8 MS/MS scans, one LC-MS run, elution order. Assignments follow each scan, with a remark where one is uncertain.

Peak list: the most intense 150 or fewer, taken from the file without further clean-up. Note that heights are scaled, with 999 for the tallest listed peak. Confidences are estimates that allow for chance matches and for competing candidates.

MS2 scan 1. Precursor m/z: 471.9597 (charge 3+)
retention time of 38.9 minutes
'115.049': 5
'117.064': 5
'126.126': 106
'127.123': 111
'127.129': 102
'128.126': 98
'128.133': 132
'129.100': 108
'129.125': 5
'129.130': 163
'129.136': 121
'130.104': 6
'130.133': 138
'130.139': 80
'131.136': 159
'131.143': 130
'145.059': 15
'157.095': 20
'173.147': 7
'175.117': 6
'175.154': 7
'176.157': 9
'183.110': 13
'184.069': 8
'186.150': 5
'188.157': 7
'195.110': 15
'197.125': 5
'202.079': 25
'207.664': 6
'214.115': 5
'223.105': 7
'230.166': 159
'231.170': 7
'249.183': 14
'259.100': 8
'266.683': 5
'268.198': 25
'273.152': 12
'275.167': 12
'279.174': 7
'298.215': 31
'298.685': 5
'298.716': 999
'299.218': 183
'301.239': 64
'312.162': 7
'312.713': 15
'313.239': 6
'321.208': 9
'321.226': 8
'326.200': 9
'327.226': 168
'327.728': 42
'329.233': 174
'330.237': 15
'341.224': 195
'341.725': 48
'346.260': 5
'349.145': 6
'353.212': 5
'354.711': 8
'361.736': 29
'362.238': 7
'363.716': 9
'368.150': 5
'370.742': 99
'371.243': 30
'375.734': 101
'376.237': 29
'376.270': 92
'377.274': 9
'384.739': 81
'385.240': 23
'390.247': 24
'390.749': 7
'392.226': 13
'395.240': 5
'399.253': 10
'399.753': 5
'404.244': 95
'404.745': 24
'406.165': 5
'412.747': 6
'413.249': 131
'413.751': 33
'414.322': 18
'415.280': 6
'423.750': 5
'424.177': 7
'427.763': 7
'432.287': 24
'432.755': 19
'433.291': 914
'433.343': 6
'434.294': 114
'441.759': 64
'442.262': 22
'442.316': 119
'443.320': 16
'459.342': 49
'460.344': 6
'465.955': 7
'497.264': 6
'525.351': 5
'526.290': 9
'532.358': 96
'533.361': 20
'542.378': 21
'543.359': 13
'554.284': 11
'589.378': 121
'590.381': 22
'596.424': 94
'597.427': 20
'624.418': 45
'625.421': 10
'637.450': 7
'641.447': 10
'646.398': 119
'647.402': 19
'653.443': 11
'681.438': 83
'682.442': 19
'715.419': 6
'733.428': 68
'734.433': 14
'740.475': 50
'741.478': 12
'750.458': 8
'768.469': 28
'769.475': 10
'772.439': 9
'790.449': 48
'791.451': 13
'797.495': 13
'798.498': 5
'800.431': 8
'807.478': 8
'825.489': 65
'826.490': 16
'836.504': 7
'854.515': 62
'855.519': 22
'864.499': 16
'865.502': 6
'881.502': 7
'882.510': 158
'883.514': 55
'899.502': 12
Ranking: none found

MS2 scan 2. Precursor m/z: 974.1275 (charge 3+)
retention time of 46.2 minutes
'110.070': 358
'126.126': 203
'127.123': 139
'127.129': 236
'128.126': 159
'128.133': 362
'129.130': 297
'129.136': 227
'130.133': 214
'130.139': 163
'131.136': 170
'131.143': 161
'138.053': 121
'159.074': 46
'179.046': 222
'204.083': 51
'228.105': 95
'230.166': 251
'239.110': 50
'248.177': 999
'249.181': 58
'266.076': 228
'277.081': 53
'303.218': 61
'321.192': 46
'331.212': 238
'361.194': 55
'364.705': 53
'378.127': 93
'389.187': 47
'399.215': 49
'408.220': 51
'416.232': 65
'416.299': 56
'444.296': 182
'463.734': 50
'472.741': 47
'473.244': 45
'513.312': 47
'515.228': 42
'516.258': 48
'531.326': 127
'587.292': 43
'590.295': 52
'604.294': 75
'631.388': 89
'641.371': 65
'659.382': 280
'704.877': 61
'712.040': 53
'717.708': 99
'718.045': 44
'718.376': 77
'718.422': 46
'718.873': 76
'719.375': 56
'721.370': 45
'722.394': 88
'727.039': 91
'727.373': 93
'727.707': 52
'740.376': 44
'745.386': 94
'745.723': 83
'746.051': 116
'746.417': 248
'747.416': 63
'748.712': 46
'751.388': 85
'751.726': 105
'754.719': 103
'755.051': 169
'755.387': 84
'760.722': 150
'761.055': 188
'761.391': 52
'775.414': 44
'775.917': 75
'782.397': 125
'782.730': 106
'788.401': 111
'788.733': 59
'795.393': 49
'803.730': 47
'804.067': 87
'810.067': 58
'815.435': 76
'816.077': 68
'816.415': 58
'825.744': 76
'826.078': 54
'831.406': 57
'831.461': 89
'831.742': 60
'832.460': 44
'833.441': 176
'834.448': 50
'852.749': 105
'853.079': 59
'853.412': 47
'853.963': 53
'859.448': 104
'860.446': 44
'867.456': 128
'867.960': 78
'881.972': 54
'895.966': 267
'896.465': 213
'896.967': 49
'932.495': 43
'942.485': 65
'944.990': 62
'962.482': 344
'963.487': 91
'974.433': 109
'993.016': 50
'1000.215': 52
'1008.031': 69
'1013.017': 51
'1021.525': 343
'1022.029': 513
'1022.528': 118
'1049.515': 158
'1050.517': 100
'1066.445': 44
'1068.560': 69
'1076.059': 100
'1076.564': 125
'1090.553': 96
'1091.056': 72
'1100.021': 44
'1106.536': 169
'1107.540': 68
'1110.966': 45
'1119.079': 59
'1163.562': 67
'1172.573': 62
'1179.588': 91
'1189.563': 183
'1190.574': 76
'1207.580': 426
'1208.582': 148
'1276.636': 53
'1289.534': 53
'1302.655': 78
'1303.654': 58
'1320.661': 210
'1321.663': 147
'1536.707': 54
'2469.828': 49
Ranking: no peptide assigned

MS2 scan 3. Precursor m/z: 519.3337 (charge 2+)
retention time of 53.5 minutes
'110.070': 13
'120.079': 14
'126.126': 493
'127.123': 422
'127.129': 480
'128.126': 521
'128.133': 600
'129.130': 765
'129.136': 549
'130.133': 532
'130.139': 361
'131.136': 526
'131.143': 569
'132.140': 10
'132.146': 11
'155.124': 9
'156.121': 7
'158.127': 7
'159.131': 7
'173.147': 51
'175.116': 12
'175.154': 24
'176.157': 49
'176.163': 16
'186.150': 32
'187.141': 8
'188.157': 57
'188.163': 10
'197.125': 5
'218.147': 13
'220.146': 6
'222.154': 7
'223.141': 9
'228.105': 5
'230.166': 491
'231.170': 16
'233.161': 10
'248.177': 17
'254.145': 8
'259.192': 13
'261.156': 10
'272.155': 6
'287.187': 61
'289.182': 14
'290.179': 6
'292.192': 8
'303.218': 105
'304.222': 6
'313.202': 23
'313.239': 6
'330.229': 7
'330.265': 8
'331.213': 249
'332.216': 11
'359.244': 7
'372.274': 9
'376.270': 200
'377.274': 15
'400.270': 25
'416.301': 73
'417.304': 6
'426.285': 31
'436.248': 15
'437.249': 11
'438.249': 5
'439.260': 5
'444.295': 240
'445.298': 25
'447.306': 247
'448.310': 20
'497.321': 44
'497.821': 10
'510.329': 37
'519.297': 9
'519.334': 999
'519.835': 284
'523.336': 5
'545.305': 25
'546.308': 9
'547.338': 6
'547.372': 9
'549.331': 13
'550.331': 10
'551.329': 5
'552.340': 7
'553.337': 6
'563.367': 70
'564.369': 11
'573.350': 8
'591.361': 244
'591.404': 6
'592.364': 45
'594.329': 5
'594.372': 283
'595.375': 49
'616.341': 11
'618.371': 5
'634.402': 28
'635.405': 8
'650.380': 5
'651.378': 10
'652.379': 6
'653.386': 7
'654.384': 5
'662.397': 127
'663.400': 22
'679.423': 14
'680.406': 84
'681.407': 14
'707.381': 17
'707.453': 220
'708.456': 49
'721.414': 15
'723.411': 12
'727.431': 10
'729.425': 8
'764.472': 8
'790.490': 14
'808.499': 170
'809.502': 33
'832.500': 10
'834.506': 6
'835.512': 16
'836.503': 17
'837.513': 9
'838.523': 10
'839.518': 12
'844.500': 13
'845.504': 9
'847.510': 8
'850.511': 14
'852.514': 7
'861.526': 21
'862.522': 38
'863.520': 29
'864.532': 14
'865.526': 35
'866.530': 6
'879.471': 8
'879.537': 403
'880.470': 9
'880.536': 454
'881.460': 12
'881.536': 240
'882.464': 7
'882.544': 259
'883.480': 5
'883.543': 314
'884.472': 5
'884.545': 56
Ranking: no peptide assigned

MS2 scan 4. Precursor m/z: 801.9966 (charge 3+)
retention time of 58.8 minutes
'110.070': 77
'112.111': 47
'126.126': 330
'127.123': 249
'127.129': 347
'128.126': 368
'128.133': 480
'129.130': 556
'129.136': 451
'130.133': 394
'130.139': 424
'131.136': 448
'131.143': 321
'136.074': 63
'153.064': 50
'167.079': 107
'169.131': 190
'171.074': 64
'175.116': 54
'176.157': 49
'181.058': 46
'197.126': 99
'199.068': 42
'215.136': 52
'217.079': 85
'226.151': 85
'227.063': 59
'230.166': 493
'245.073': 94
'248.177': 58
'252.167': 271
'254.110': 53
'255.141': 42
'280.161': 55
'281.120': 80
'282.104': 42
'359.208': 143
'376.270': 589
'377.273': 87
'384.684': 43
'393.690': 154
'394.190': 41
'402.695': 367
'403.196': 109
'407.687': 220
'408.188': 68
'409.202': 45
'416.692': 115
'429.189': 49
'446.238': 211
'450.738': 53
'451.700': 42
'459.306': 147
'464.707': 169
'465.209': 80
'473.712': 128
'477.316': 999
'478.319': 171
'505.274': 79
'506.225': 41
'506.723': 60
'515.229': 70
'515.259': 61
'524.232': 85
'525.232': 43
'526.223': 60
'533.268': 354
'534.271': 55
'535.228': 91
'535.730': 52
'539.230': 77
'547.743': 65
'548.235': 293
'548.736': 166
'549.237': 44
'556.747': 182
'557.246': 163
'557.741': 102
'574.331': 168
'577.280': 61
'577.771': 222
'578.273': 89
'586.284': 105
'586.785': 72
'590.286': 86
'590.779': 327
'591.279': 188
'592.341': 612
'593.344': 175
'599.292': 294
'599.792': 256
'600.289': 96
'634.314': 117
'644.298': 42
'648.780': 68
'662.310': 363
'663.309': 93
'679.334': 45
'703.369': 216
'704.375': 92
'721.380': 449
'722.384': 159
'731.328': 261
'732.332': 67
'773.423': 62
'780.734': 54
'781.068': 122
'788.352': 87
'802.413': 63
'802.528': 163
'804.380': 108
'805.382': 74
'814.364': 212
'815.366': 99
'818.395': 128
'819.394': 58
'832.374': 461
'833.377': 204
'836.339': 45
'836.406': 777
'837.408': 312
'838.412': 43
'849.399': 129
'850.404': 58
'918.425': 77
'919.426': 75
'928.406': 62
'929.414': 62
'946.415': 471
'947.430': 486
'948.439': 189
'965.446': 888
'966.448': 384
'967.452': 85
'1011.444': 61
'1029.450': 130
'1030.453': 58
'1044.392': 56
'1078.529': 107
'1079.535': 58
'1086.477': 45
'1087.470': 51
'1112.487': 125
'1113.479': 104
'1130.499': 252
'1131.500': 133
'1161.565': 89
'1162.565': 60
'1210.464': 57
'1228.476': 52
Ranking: unknown

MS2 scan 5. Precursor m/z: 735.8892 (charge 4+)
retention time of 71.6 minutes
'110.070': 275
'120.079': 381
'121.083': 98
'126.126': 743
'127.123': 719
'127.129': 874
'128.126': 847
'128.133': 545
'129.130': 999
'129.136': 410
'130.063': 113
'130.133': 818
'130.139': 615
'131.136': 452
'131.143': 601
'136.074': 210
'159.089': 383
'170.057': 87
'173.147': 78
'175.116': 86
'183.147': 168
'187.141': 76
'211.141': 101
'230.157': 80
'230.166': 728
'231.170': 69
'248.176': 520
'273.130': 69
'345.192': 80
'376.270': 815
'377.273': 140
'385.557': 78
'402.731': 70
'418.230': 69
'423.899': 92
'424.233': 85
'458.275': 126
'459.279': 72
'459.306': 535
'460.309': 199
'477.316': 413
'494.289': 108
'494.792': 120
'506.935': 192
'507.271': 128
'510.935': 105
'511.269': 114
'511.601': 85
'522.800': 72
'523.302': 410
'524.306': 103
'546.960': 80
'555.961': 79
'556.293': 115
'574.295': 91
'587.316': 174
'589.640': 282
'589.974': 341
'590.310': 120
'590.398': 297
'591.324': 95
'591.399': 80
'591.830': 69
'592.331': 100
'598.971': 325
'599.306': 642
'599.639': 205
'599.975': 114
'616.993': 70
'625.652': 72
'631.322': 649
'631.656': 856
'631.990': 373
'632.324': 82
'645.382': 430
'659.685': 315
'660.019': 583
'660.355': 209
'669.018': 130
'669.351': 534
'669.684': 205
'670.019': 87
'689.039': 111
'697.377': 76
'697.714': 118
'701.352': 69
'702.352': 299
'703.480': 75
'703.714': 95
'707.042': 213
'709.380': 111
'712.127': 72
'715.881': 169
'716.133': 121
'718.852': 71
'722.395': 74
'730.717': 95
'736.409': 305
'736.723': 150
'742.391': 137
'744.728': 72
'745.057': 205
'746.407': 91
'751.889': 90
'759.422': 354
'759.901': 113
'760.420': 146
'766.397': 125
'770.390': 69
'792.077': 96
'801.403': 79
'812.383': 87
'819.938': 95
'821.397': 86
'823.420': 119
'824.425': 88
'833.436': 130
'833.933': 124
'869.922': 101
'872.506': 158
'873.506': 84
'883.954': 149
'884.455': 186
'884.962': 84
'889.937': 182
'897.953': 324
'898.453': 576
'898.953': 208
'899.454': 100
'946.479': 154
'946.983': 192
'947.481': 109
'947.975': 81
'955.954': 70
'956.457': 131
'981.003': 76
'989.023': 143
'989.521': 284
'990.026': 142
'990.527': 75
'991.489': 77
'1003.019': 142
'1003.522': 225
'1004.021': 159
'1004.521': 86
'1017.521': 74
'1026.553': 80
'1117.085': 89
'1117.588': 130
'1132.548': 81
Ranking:
* [+229.1629]-ESREATEK[+229.1629]EFEPLLNWM[+15.9949]K[+229.1629], highly likely
Theoretical neutral mass: 2939.5671 Da
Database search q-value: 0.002
Ion assignments:
- 129.130: reporter ion
- 127.129: reporter ion
- 631.656: b12^3+ 13C
- 128.126: reporter ion
- 130.133: reporter ion
- 376.270: y1
- 126.126: reporter ion
- 230.166: cleaved tag
- 127.123: reporter ion
- 631.322: b12^3+
- 599.306: b11^3+ 13C
- 130.139: reporter ion
- 131.143: reporter ion
- 898.453: b11^2+ 13C
- 128.133: reporter ion
- 459.306: y2-CH4SO
- 131.136: reporter ion
- 645.382: y3-CH4SO
- 129.136: reporter ion
- 523.302: y2
- 159.089: Imm-W
- 120.079: Imm-F
- 631.990: b12^3+ 13C2
- 759.422: y4-CH4SO
- 598.971: b11^3+
- 897.953: b11^2+
- 1003.522: b13^2+ 13C
- 898.953: b11^2+ 13C2
- 599.639: b11^3+ 13C2
- 460.309: y2-CH4SO 13C
- 506.935: b9^3+
- 946.983: b12^2+ 13C
- 1004.021: b13^2+ 13C2
- 872.506: y5-CH4SO
- 946.479: b12^2+
- 760.420: y4-CH4SO 13C
- 1003.019: b13^2+
- 377.273: y1 13C
- 833.436: b10^2+
- 669.018: b13^3+
- 507.271: b9^3+ 13C
- 833.933: b10^2+ 13C
- 823.420: y4
- 556.293: b10^3+ 13C
- 599.975: b11^3+ 13C3
- 759.901: b9^2+
- 709.380: y3
- 947.481: b12^2+ 13C2
- 524.306: y2 13C
- 899.454: b11^2+ 13C3
- 121.083: Imm-F 13C
- 824.425: y4 13C
- 1004.521: b13^2+ 13C3
- 873.506: y5-CH4SO 13C
- 632.324: b12^3+ 13C3
- 947.975: b12^2+ 13C3
- 555.961: b10^3+
- 744.728: b15^3+
- 231.170: cleaved tag 13C

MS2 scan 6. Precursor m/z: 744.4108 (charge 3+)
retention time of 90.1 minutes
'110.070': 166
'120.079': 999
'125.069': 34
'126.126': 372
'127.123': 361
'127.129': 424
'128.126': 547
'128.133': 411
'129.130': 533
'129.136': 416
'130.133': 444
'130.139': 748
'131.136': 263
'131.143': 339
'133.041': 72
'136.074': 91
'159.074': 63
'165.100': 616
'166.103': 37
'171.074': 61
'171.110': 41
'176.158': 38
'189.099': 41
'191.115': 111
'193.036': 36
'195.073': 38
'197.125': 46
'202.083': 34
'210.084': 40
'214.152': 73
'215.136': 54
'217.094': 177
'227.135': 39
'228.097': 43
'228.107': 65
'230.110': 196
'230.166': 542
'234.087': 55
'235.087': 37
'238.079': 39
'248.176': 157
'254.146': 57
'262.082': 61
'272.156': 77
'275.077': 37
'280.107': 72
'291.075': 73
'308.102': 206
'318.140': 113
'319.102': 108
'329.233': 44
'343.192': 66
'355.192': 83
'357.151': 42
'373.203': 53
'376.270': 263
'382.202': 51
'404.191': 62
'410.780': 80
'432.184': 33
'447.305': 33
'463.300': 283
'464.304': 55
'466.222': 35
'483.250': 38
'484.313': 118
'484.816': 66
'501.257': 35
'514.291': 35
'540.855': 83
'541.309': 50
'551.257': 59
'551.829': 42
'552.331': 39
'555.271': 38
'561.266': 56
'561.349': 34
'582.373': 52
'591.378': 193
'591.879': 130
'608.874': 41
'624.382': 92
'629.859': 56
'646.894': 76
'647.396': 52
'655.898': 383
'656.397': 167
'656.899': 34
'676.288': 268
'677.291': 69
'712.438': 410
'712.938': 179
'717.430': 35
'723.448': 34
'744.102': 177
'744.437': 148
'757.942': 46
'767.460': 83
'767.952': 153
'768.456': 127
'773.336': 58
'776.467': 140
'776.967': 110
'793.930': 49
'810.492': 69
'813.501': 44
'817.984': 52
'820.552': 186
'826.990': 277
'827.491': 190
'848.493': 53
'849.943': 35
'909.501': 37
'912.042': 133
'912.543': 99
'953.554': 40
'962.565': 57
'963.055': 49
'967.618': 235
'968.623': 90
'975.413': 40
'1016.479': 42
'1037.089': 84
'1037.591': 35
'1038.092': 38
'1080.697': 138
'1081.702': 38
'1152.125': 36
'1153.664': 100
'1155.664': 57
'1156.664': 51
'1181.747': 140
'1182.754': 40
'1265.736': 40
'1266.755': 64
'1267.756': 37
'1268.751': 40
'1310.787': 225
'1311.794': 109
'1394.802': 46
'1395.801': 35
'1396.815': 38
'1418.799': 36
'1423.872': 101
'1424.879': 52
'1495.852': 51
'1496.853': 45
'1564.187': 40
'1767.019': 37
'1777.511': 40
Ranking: unknown

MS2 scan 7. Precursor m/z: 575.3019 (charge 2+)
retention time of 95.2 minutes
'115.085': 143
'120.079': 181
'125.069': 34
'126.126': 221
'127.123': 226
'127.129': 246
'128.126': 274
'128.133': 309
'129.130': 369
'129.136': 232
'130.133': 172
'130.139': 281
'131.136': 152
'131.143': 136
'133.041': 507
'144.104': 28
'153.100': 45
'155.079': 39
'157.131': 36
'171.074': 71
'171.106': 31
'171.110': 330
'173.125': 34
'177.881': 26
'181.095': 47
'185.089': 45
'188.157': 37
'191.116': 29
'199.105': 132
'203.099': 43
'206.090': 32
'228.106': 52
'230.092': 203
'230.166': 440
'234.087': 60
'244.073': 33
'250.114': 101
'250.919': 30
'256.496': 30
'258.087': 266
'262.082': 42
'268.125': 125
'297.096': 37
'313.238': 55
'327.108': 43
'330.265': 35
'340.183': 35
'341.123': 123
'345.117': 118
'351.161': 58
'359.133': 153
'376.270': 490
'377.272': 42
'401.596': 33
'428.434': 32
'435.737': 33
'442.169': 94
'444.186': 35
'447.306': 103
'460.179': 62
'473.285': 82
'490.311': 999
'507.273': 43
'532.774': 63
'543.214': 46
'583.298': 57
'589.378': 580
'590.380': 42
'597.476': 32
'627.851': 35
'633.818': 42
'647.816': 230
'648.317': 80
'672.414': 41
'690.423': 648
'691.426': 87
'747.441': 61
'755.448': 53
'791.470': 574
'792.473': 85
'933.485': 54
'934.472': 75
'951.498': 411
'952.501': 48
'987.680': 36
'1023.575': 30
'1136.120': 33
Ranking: no confident match

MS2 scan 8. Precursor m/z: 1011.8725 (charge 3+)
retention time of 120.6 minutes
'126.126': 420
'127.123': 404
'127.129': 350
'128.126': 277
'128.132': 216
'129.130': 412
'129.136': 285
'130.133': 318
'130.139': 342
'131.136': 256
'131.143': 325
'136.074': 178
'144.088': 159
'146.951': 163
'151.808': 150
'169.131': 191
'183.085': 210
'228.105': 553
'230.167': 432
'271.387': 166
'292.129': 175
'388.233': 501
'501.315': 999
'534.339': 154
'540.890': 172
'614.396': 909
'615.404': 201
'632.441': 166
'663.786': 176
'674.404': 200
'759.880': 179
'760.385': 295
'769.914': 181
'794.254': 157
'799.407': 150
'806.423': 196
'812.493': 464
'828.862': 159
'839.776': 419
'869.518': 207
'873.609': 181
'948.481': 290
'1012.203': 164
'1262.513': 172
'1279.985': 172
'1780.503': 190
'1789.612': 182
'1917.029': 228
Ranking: none found

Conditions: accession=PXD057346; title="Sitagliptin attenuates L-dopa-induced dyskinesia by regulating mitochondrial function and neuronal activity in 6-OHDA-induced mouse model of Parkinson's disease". The biological material was derived from Mus musculus. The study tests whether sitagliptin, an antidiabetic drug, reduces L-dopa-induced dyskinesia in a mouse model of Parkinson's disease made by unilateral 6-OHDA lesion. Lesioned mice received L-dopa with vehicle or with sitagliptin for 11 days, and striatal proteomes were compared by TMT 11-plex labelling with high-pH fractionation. Conditions of this sample: run type: fraction series; material: striatum; mixed conditions: vehicle + L-dopa and sitagliptin + L-dopa; fraction: fraction 01. The protease used was trypsin. Spectra were recorded on Orbitrap Exploris 240 using HCD fragmentation.